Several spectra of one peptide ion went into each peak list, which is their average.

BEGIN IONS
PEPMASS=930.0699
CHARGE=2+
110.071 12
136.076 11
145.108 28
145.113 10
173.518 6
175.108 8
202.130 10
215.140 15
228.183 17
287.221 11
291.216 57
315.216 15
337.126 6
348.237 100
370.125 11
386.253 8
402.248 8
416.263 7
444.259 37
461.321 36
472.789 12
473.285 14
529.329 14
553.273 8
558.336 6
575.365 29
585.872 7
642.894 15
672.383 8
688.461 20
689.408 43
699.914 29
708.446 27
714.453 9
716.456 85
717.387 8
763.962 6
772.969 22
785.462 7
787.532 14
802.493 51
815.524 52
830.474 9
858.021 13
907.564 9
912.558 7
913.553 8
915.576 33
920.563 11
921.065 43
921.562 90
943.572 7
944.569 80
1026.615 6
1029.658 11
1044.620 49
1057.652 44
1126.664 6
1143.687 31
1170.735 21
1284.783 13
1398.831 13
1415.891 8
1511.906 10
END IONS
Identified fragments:
291.22  y1
348.24  y2
461.32  y3
575.37  y4
689.41  y5
802.49  y6
915.58  y7
1044.62  y8
1143.69  y9
1415.89  y10
708.45  y10^2+
772.97  y11^2+
202.13  b1
315.22  b2
444.26  b3
716.46  b4
815.52  b5
944.57  b6
472.79  b6^2+
1057.65  b7
529.33  b7^2+
1170.74  b8
585.87  b8^2+
1284.78  b9
642.89  b9^2+
1398.83  b10
699.91  b10^2+
1511.91  b11
558.34  y4-17
672.38  y5-17
785.46  y6-17
1026.62  y8-18
1126.66  y9-17
763.96  y11-18^2+
287.22  a2
416.26  a3
688.46  a4
787.53  a5
1029.66  a7
921.07  precursor-18^2+
921.56  precursor-17^2+
402.25  EK[+144.1021] internal
145.11  cleaved tag
473.29  b6^2+ M+1
Likeliest peptide: [+144.1021]-GIEK[+144.1021]VEILNNLGK[+144.1021]
ID confidence: 0.99
Share of listed intensity explained: 86%
Bonds covered: 12 of 12
Order taken from the database: none

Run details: The sample material stems from Plasmodium falciparum. Spectra were acquired by HCD fragmentation.